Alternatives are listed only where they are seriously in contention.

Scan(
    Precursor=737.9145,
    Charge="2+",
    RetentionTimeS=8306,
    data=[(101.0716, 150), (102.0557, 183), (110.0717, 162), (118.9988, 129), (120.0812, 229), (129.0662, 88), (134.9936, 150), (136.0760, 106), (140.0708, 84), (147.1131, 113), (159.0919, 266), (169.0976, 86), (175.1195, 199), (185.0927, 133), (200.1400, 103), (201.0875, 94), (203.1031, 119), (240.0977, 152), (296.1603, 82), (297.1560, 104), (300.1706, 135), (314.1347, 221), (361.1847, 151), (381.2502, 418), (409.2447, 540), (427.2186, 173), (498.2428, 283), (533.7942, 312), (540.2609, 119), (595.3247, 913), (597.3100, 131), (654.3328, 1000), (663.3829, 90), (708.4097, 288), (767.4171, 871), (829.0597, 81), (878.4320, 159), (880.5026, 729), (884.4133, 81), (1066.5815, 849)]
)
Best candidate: [Gln->pyro-Glu]-QALIWLLGVHGER, confident
Modifications: cyclisation to pyroglutamate on the N-terminus; Formula: C69H107N19O17; Calculated monoisotopic mass: 1473.8092 Da; Error: +3.5 ppm; Explained intensity: 75%; Protein's organism: Homo sapiens; Neutral mass: 1473.814 Da
Labelled peaks: y1 at 175.12 | y3 at 361.18 | y4 at 498.24 | y5 at 597.31 | y6 at 654.33 | y7 at 767.42 | y8 at 880.50 | y9 at 1066.58 | y9++ at 533.79 | b3 at 296.16 | b4 at 409.24 | b5 at 595.32 | b6 at 708.41 | a4 at 381.25 | internal IW at 300.17 | Q immonium at 101.07 | E immonium at 102.06 | H immonium at 110.07 | W immonium at 159.09

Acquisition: Species: Homo sapiens. Sample details: strain: U2OS; material: cells; method: Q Exactive HF. Enzyme: trypsin. The data were collected using HCD fragmentation.